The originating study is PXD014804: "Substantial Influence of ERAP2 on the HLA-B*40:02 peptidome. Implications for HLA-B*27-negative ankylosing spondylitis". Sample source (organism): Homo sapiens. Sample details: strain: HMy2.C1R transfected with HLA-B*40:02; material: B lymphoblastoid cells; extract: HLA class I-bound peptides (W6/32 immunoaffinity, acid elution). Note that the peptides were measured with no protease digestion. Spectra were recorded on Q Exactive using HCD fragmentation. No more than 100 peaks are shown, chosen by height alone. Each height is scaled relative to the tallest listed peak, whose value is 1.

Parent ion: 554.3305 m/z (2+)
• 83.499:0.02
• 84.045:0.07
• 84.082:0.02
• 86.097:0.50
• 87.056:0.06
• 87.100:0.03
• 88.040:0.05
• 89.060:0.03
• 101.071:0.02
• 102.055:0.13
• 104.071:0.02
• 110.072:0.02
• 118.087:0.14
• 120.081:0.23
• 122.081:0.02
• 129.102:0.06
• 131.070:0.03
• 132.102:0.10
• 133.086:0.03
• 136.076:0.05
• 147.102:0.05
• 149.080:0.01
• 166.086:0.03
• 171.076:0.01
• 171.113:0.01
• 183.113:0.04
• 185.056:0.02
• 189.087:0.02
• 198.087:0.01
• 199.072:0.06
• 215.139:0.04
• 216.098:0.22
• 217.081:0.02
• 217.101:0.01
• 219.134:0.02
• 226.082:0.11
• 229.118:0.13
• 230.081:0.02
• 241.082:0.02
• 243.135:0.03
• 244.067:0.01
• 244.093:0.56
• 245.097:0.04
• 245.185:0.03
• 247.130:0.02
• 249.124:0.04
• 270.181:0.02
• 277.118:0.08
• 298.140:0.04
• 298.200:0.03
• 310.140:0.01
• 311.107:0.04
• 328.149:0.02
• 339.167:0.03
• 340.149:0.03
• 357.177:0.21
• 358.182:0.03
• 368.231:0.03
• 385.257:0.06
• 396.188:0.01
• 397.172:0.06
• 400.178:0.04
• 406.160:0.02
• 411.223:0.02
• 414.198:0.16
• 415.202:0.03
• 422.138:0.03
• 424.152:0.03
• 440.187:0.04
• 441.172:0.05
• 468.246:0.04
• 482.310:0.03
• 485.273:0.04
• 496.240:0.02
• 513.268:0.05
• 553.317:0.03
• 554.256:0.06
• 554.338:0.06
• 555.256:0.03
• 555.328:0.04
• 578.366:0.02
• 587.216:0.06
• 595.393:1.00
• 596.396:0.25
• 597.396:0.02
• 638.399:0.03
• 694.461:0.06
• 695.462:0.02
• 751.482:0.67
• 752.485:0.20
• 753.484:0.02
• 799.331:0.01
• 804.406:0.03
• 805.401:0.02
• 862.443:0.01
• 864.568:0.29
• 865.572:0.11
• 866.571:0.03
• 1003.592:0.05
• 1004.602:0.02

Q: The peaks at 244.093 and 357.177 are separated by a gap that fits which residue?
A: The observed gap, 113.084, agrees with the residue mass of leucine or isoleucine (L/I), 113.084.

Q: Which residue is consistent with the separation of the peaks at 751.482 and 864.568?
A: The peaks are 113.086 apart, matching leucine or isoleucine (L/I) with residue mass 113.084.

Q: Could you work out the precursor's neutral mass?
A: First m/z − 1.00728, then × 2: 1106.646 Da.

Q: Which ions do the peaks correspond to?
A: 132.102 y1 +L; 385.257 y3 +PR; 595.393 y5 +PL; 298.200 y5^2+; 694.461 y6 +V; 751.482 y7 +G; 864.568 y8 +I; 244.093 b2 +NE; 357.177 b3 +I; 414.198 b4 +G; 513.268 b5 +V; 368.231 y3-17; 578.366 y5-17; 226.082 b2-18; 339.167 b3-18; 340.149 b3-17; 396.188 b4-18; 397.172 b4-17; 496.240 b5-17; 87.056 a1; 216.098 a2; 485.273 a5; 171.113 int IG; 215.139 int EI-28; 243.135 int EI; 270.181 int IGV; 84.045 imm(E-18); 86.097 imm(L/I); 102.055 imm(E); 87.100 imm(L/I) M+1; 217.101 a2 M+1; 245.097 b2 M+1; 358.182 b3 M+1; 415.202 b4 M+1; 596.396 y5 M+1; 597.396 y5 M+2; 695.462 y6 M+1; 752.485 y7 M+1; 753.484 y7 M+2; 865.572 y8 M+1; 866.571 y8 M+2

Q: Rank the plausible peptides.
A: NEIGVPLPRL
Posterior probability: 99%

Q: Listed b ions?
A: b2, b3, b4 and b5.

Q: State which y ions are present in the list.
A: y1, y3, y5, y6, y7 and y8.

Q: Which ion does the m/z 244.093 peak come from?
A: The signal at m/z 244.093 is annotated b2: the first 2 residues (NE), charge 1+.